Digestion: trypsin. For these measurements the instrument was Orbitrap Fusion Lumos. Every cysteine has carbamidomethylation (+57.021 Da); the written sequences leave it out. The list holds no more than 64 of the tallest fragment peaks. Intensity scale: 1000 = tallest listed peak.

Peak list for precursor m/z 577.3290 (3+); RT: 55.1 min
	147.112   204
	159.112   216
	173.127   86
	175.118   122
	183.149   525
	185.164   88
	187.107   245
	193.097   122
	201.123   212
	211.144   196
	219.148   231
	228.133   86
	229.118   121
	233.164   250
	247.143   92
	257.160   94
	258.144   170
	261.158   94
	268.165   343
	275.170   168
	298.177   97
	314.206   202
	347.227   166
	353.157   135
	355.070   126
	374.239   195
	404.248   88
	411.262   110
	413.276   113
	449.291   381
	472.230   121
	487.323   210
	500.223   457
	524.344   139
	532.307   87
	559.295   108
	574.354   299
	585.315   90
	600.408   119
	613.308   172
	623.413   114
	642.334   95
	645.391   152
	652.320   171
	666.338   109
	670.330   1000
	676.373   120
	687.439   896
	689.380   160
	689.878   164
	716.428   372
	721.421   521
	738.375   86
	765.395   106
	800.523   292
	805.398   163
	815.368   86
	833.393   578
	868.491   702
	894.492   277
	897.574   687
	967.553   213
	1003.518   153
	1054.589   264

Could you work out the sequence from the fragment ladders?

The precursor at m/z 577.3290 with charge 3+ has a neutral mass of 1728.965 Da.

y series, read from the C-terminus, beginning at water plus a proton (19.018):
y1 147.112: +128.094 = K
y2 275.170: +128.058 = Q
y3 374.239: +99.069 = V
y4 487.323: +113.084 = L/I
y5 600.408: +113.085 = L/I
y6 687.439: +87.031 = S
y7 800.523: +113.084 = L/I
y8 897.574: +97.051 = P
What remains between the final y ion and the whole peptide (MH+)? 832.40 = a stretch that the mass alone does not identify

For the b series, read from the N-terminus and start from a proton (1.007):
b ion 353.157: +352.150 = a stretch that the mass alone does not identify
b ion 500.223: +147.066 = F
b ion 613.308: +113.085 = L/I
b ion 670.330: +57.022 = G
b ion 833.393: +163.063 = Y

Together the steps give <352.150>FLGYPLSLLVQK, with each open stretch written as its mass. Mass does not tell L from I, so L stands for either.

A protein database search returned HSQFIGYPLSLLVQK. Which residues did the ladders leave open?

352.150: HSQ, 352.150 by calculation
Its calculated mass is 1728.956 Da, and the precursor gives 1728.965.

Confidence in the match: 0.99
Ions assigned: y1 at 147.112, y2 at 275.170, y3 at 374.239, y4 at 487.323, y5 at 600.408, y6 at 687.439, y7 at 800.523, y8 at 897.574, y8^2 at 449.291, b3 at 353.157, b4 at 500.223, b5 at 613.308, b6 at 670.330, b7 at 833.393, y2-H2O at 257.160, y2-NH3 at 258.144, b6-H2O at 652.320, a4 at 472.230, a5 at 585.315, a6 at 642.334, a7 at 805.398, internal-LS-CO at 173.127, internal-PL-CO at 183.149, internal-LS at 201.123, internal-PL at 211.144, internal-VQ at 228.133, internal-FI-CO at 233.164, internal-FI at 261.158, internal-PLS at 298.177, internal-LSL at 314.206, internal-PLSL at 411.262, internal-SLLV at 413.276, internal-PLSLL at 524.344, internal-PLSLLV at 623.413